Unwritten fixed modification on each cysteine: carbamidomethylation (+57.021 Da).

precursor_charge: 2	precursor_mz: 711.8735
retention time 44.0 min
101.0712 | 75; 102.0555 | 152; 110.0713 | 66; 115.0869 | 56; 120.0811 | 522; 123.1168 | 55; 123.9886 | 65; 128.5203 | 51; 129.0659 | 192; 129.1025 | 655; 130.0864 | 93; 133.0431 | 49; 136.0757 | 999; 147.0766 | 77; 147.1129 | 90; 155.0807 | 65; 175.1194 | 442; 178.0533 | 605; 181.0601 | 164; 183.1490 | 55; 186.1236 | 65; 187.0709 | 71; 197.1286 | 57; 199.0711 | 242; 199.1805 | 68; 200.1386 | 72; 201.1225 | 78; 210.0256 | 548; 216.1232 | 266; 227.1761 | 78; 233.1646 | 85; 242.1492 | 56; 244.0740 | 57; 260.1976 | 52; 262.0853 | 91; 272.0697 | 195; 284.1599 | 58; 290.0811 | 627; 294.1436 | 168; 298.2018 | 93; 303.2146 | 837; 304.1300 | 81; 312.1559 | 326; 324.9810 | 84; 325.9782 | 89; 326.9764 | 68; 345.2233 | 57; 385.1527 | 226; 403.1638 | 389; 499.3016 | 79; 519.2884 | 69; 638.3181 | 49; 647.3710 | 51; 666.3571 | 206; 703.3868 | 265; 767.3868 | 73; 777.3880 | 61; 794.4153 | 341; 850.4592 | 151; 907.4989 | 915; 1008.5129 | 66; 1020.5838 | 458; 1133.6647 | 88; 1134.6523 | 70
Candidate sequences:
* [+42.0106]-SCLLLQFTDKR 99%
PTMs: acetylation on the N-terminus
Molecular formula: C62H103N17O19S
Error: -0.9 ppm
Observed mass: 1421.732 Da
Order not shown by the fragments: S1-C2, T8-D9
Fragment matches: immonium Q = 101.0712 | a1 = 102.0555 | immonium F = 120.0811 | immonium C(cam) = 133.0431 | y1 = 175.1194 | internal LL-CO = 199.1805 | internal LL = 227.1761 | internal LQ = 242.1492 | a2 = 262.0853 | b2-H2O = 272.0697 | b2 = 290.0811 | y2 = 303.2146 | b3-H2O = 385.1527 | b3 = 403.1638 | y4 = 519.2884 | y5 = 666.3571 | y6-NH3 = 777.3880 | y6 = 794.4153 | y7 = 907.4989 | y8 = 1020.5838 | y9 = 1133.6647

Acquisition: The sample was taken from Homo sapiens. Sample conditions: material: ejaculated spermatozoa. Protease for the digest: trypsin. Fragmentation mode: HCD.